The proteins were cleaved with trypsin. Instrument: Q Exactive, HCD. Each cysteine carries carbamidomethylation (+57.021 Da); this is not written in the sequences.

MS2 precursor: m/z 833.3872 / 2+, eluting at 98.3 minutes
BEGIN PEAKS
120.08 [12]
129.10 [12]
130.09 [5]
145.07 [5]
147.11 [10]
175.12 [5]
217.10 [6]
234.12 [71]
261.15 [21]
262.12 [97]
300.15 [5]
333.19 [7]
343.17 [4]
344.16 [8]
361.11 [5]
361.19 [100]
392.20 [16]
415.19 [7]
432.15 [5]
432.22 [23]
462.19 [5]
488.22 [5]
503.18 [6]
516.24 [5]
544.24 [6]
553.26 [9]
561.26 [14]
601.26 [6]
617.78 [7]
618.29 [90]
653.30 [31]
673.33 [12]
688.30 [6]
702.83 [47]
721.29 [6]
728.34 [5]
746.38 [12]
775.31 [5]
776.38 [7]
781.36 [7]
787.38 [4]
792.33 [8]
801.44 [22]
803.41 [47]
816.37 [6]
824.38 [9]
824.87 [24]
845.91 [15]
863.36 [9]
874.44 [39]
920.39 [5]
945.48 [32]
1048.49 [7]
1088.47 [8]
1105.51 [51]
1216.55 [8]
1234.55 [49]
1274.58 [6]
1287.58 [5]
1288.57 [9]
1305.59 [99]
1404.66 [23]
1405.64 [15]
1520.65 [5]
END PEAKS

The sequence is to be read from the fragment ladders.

A precursor at m/z 833.3872 with charge 2+ means a neutral mass of 1664.760 Da.

y ladder (C-terminus first), start = water + proton (19.018):
y1 147.11: +128.09 = K
y2 261.15: +114.04 = N
y3 392.20: +131.05 = M
y5 618.29: +226.09 = a gap that could be E + P
y6 746.38: +128.09 = K
y7 803.41: +57.03 = G
y8 874.44: +71.03 = A
y9 945.48: +71.04 = A
y10 1105.51: +160.03 = C(+57.02)
y11 1234.55: +129.04 = E
y12 1305.59: +71.04 = A
y13 1404.66: +99.07 = V
The whole peptide (MH+) lies 261.11 above the last y ion, matching a gap that could be F + N

b ladder as read from the N-terminus, with a proton (1.007) as the base:
b2 262.12: +261.11 = a gap that could be F + N
b3 361.19: +99.07 = V
b4 432.22: +71.03 = A
b5 561.26: +129.04 = E
b6 721.29: +160.03 = C(+57.02)
b7 792.33: +71.04 = A
b8 863.36: +71.03 = A
b9 920.39: +57.03 = G
b10 1048.49: +128.10 = K
b12 1274.58: +226.09 = a gap that could be E + P
Spacing between the final b ion and MH+ minus water: 373.18 = unidentified residues

Combined: <261.11>VAECAAGK<226.09>MNK. These steps give only the mass of each gap.

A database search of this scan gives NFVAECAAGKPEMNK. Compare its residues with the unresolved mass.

261.11 = NF (calculated 261.111)
226.09 = PE (calculated 226.095)
Peptide mass: 1664.765 Da (calculated).

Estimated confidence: 99%
Annotation: y1 +K at 147.11, y2 +N at 261.15, y3 +M at 392.20, y5 +PE at 618.29, y6 +K at 746.38, y7 +G at 803.41, y8 +A at 874.44, y9 +A at 945.48, y10 +C at 1105.51, y10(2+) at 553.26, y11 +E at 1234.55, y11(2+) at 617.78, y12 +A at 1305.59, y12(2+) at 653.30, y13 +V at 1404.66, y13(2+) at 702.83, b2 +NF at 262.12, b3 +V at 361.19, b4 +A at 432.22, b5 +E at 561.26, b6 +C at 721.29, b7 +A at 792.33, b8 +A at 863.36, b9 +G at 920.39, b10 +K at 1048.49, b12 +PE at 1274.58, y1-H2O at 129.10, y1-NH3 at 130.09, y5-NH3 at 601.26, y11-H2O at 1216.55, y12-H2O at 1287.58, y12-NH3 at 1288.57, b3-H2O at 343.17, b3-NH3 at 344.16, b4-NH3 at 415.19, b5-NH3 at 544.24, b7-NH3 at 775.31, a2 at 234.12, a3 at 333.19, prec-H2O(2+) at 824.38, prec-NH3(2+) at 824.87, internal-VAE at 300.15, internal-AEC at 361.11, internal-AECA at 432.15, imm(F) at 120.08